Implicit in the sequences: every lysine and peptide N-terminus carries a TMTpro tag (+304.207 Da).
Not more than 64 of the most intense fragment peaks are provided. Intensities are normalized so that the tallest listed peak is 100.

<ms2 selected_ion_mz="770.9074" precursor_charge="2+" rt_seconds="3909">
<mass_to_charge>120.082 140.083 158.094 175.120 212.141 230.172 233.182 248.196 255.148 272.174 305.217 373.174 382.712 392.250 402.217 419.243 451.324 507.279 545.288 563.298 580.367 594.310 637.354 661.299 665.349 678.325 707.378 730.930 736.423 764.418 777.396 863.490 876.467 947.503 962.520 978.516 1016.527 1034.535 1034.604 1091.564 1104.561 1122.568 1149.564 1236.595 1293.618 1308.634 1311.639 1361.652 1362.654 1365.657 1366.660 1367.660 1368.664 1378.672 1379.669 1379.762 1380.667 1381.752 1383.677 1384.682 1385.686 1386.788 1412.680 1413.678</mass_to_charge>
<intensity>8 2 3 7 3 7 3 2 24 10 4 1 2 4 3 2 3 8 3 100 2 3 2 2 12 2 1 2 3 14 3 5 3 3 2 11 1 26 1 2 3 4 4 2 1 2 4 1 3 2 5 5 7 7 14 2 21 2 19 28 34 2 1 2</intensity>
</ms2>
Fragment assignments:
- y1 +R, 175.120
- y2 +P, 272.174
- y3 +F, 419.243
- y5 +GS, 563.298
- y6 +D, 678.325
- y7 +V, 777.396
- y8 +V, 876.467
- y9 +A, 947.503
- y10 +S, 1034.535
- y11 +D, 1149.564
- b1 +S, 392.250
- b2 +D, 507.279
- b3 +S, 594.310
- b4 +A, 665.349
- b5 +V, 764.418
- b6 +V, 863.490
- b7 +D, 978.516
- b9 +GS, 1122.568
- y1-NH3, 158.094
- y2-NH3, 255.148
- y3-NH3, 402.217
- y5-H2O, 545.288
- y6-NH3, 661.299
- y10-H2O, 1016.527
- b9-H2O, 1104.561
- a4, 637.354
- a5, 736.423
- int DSAV, 373.174
- imm(F), 120.082
- cleaved tag, 305.217
Best hit: SDSAVVDGSFPR
Confidence in the match: 99%
Formula: C60[13C]7H106N16[15N]2O23
Monoisotopic mass: 1539.7854 Da
Mass error: +9.6 ppm
Share of listed intensity explained: 58%
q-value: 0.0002
Taxon: Mus musculus
Observed mass: 1539.800 Da
Stretches of unproven order: G8-S9

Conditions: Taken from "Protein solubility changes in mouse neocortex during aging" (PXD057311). The sample comes from Mus musculus. The study examines how protein solubility changes in mouse neocortex during aging, profiling the insoluble proteome (insolubilome) as a readout of proteostasis. Neocortex tissue fractions from mice of different ages were labelled with 18-plex TMT, pooled and fractionated, so every run contains all conditions. Recorded for this sample: run type: fraction series; material: neocortex; fraction: basic pH fraction 42. Proteins were cut into peptides with trypsin. Tandem mass spectra were obtained on Orbitrap Exploris 480 by means of HCD fragmentation.